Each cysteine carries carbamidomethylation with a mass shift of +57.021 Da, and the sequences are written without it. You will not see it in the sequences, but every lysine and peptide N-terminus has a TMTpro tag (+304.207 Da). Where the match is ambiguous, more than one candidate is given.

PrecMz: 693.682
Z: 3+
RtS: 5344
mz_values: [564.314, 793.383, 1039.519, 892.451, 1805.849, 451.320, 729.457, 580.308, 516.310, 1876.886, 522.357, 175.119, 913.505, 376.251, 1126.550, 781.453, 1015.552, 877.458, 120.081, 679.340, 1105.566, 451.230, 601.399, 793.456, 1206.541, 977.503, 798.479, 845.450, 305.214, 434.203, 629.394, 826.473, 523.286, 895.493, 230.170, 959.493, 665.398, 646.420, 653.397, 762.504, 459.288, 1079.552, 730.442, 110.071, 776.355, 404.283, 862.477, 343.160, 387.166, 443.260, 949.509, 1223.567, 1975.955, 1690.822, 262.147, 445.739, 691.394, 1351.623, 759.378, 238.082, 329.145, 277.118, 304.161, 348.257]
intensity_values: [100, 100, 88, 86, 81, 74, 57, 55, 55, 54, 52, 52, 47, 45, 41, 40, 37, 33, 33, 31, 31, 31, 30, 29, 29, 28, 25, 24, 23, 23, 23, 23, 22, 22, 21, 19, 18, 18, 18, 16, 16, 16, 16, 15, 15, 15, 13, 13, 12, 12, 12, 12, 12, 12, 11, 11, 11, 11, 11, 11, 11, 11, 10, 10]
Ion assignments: none made
Peptide call: unidentified

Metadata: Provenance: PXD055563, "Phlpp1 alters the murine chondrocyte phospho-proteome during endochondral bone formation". The sample was sourced from Mus musculus. Experimental condition: material: chondrocytes; extract: total protein (unenriched); fraction: 06. The peptides result from digestion with trypsin. The mass spectrometer used for acquisition was Orbitrap Fusion Lumos.